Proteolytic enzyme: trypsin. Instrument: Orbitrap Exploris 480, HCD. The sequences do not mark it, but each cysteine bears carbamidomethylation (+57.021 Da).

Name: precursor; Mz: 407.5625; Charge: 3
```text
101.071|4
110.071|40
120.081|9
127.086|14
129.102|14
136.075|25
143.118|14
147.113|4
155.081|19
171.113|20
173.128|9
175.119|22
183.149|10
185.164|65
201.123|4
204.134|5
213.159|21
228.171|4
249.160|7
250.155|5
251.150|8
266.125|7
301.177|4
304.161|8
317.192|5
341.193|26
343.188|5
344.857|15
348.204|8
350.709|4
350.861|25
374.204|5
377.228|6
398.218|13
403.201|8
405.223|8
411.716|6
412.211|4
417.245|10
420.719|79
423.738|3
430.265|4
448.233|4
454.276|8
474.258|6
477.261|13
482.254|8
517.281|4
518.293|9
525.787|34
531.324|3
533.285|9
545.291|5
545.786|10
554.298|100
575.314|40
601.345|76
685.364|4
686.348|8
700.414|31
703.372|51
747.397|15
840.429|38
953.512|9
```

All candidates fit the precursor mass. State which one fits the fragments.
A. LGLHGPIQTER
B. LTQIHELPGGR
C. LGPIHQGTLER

Answer C: LGPIHQGTLER.

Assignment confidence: 99%
Fragment ions: 554.298 [y10++] | 420.719 [y7++] | 703.372 [y6] | 575.314 [y5] | 110.071 [Imm-H] | 840.429 [y7] | 525.787 [y9++] | 350.861 [y9+++] | 175.119 [y1] | 171.113 [b2] | 155.081 [internal GP] | 127.086 [internal GP-CO] | 143.118 [a2] | 477.261 [y8++] | 417.245 [y3] | 545.786 [y10-NH3++] | 953.512 [y8] | 533.285 [internal PIHQG] | 518.293 [y4] | 304.161 [y2] | 686.348 [y6-NH3] | 405.223 [internal GPIH] | 348.204 [internal PIH] | 251.150 [internal IH] | 266.125 [internal HQ] | 411.716 [y7-H2O++] | 545.291 [y10-H2O++] | 343.188 [b7-H2O++] | 250.155 [b3-H2O] | 101.071 [Imm-Q] | 685.364 [y6-H2O]
Looks chimeric with: IVFIHGK [z=2] - 147.113 [y1] | 204.134 [y2] | 213.159 [b2] | 341.193 [y3] | 454.276 [y4] | 601.345 [y5] | 700.414 [y6]